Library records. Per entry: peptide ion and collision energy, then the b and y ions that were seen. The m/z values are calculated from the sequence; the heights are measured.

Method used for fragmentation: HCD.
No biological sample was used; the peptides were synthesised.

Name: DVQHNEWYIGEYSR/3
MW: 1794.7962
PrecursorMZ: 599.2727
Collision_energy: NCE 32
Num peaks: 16
175.1190 7 y1
215.1026 1 b2
262.1510 3 y2
425.2143 15 y3
455.1961 4 b7++
480.2201 4 b4
536.7278 1 b8++
554.2569 10 y4
593.2698 4 b9++
594.2631 8 b5
611.2784 100 y5
723.3057 28 b6
724.3624 36 y6
887.4258 14 y7
909.3849 28 b7
1072.4482 17 b8

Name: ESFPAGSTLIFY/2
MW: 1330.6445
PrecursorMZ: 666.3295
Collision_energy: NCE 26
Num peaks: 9
182.0812 44 y1
217.0819 3 b2
329.1496 100 y2
442.2336 4 y3
777.3414 4 b8
890.4254 24 b9
968.5088 15 y9
1003.5095 31 b10
1150.5779 8 b11

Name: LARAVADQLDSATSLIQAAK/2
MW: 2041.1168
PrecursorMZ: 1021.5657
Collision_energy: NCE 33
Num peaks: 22
147.1128 45 y1
185.1284 8 b2
218.1499 41 y2
289.1870 57 y3
417.2456 58 y4
511.3351 9 b5
527.2880 15 b10++
530.3297 30 y5
606.3226 8 b12++
643.4138 11 y6
697.3992 100 b7
700.3624 11 b14++
813.4465 10 b16++
825.4577 28 b8
912.9943 14 b18++
989.5626 38 y10
1053.5687 69 b10
1211.6378 12 b12
1312.6855 9 b13
1345.7322 15 y13
1512.8016 31 b15
1625.8857 36 b16

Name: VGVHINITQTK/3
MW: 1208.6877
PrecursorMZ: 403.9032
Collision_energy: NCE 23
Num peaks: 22
147.1128 1 y1
157.0972 3 b2
239.1370 1 y4++
248.1605 2 y2
253.6579 1 b5++
295.6790 1 y5++
310.6794 2 b6++
376.2191 2 y3
393.2245 3 b4
409.2425 1 y7++
417.7452 1 b8++
477.2667 9 y4
477.7720 15 y8++
527.3062 10 y9++
532.2984 1 b10++
555.8170 100 y10++
590.3508 3 y5
620.3515 4 b6
704.3937 7 y6
733.4355 1 b7
817.4778 5 y7
954.5367 1 y8

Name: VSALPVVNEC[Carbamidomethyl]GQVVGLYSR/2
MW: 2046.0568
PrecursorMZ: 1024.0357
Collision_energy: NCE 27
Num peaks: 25
175.1190 3 y1
187.1077 2 b2
258.1448 31 b3
262.1510 8 y2
371.2289 10 b4
425.2143 14 y3
468.2816 5 b5
567.3501 10 b6
595.3198 29 y5
666.4185 6 b7
694.3882 15 y6
740.8643 7 y13++
793.4567 7 y7
838.9249 100 y15++
895.4669 12 y16++
909.5040 2 b9
921.5153 3 y8
978.5367 10 y9
1138.5674 19 y10
1267.6100 14 y11
1381.6528 47 y12
1452.7516 2 b14
1480.7213 30 y13
1579.7897 6 y14
1676.8424 73 y15

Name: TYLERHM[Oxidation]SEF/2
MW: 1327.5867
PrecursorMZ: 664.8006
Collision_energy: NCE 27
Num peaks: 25
166.0863 6 y1
265.1183 36 b2
295.1288 2 y2
378.2024 7 b3
382.1609 3 y3
400.7061 5 b6++
411.6818 1 y6++
474.2238 23 b7++
476.2031 2 y7++
507.2449 3 b4
517.7398 24 b8++
529.1963 6 y4
532.7451 33 y8++
582.2611 100 b9++
614.2768 15 y9++
663.3461 16 b5
666.2552 8 y5
800.4050 23 b6
822.3563 15 y6
947.4404 10 b7
951.3989 20 y7
1034.4724 4 b8
1064.4829 39 y8
1163.5150 2 b9
1227.5463 1 y9

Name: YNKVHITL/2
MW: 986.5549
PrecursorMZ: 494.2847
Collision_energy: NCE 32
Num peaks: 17
132.1019 26 y1
233.1496 100 y2
278.1135 27 b2
321.6715 15 b5++
346.2336 4 y3
378.2136 20 b6++
406.2085 8 b3
412.7531 12 y7++
428.7374 17 b7++
483.2926 31 y4
505.2769 19 b4
582.3610 12 y5
642.3358 69 b5
710.4559 83 y6
755.4199 24 b6
824.4988 24 y7
856.4676 4 b7

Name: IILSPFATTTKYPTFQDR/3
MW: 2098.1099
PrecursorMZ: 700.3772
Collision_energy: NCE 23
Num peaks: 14
227.1754 32 b2
340.2595 5 b3
382.1903 1 y6++
427.2915 4 b4
679.3409 2 y11++
714.8595 1 y12++
763.3734 4 y6
788.3937 1 y13++
836.9201 27 y14++
880.4361 28 y15++
926.4366 2 y7
936.9781 100 y16++
993.5202 7 y17++
1054.5316 1 y8